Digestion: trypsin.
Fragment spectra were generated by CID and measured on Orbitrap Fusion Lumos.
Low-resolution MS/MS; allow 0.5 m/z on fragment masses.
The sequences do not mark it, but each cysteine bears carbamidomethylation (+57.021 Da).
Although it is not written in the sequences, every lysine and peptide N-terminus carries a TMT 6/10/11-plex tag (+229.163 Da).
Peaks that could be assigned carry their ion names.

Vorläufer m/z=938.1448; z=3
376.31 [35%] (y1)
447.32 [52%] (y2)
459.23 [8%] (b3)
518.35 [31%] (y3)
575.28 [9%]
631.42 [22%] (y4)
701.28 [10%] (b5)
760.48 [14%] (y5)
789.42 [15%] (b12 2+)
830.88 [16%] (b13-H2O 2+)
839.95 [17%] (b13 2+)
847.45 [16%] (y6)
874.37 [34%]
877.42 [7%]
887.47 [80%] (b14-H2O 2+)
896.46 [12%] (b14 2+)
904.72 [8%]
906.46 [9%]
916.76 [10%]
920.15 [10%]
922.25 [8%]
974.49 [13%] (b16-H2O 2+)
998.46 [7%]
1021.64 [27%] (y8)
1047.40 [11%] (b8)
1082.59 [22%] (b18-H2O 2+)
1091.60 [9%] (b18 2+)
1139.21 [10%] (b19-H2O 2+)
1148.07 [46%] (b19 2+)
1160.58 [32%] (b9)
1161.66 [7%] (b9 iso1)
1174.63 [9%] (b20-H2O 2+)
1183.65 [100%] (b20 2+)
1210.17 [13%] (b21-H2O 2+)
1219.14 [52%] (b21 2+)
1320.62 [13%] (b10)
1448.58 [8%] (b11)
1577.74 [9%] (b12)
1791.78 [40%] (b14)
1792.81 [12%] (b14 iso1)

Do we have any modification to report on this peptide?
Negative.

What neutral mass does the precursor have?
2811.413 Da, where the mass equals 3 times (m/z − 1.00728).

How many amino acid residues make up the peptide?
Its length is 22 residues.

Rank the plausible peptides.
SAALEDCALCQETLSSSELAAK
Confidence: very strong

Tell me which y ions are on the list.
y1, y2, y3, y4, y5, y6 and y8.

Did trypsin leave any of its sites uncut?
No, none.

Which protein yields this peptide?
Lateral signaling target protein 2 homolog (ZFYVE28, Q9HCC9), residues 781 to 802.

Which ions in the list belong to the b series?
b3, b5, b8, b9, b10, b11, b12, b13, b14, b18, b19, b20 and b21.